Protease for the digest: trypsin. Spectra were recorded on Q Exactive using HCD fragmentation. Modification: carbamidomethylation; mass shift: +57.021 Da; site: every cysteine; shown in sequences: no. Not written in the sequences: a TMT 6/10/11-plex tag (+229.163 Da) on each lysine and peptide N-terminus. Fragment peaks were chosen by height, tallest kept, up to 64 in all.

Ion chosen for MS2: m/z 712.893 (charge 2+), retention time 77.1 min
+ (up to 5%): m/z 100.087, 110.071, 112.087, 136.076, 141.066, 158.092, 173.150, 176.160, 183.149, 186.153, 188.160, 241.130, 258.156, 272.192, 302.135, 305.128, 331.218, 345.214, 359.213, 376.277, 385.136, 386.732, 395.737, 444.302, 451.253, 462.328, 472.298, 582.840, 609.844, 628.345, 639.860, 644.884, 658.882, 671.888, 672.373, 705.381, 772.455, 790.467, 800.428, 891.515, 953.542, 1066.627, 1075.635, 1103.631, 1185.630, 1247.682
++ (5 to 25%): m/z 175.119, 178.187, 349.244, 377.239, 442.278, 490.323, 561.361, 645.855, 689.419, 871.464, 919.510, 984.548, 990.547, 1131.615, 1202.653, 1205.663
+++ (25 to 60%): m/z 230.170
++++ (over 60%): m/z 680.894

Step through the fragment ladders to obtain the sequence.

Precursor neutral mass is 1423.771 Da (m/z 712.893, charge state 2+).

b series, N-terminal end first, starting from the mass of a proton (1.007):
b1 377.239: +376.232 = F with the terminal +229.16
b2 490.323: +113.084 = L/I
b3 561.361: +71.038 = A
b4 689.419: +128.058 = Q
b5 790.467: +101.048 = T
b6 919.510: +129.043 = E
b7 990.547: +71.037 = A
b8 1103.631: +113.084 = L/I
Final b -> MH+ less water: 303.14 = tentatively M(+15.99) + R, order unknown

The steps fix FLAQTEAL[303.14 Da], where a mass stands for residues that they leave open. Leu and Ile weigh the same, so both are written L.

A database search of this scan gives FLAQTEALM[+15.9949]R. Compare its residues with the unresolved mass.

M[+15.9949]R accounts for the 303.14 gap (calc. 303.137).
Whole peptide: calculated 1423.770 Da, measured 1423.771.

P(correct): 99%
Interpreted peaks: [(175.12, "y1"), (377.24, "b1"), (490.32, "b2"), (561.36, "b3"), (689.42, "b4"), (790.47, "b5"), (919.51, "b6"), (990.55, "b7"), (1103.63, "b8"), (158.09, "y1-NH3"), (258.16, "y2-CH4SO"), (305.13, "y2-NH3"), (442.28, "y4-CH4SO"), (672.37, "y6-CH4SO"), (800.43, "y7-CH4SO"), (871.46, "y8-CH4SO"), (984.55, "y9-CH4SO"), (772.46, "b5-H2O"), (349.24, "a1"), (462.33, "a2"), (891.52, "a6"), (1075.64, "a8"), (680.89, "prec-CH4SO++"), (302.14, "internal-TEA"), (112.09, "Imm-R-NH3"), (230.17, "whole tag")]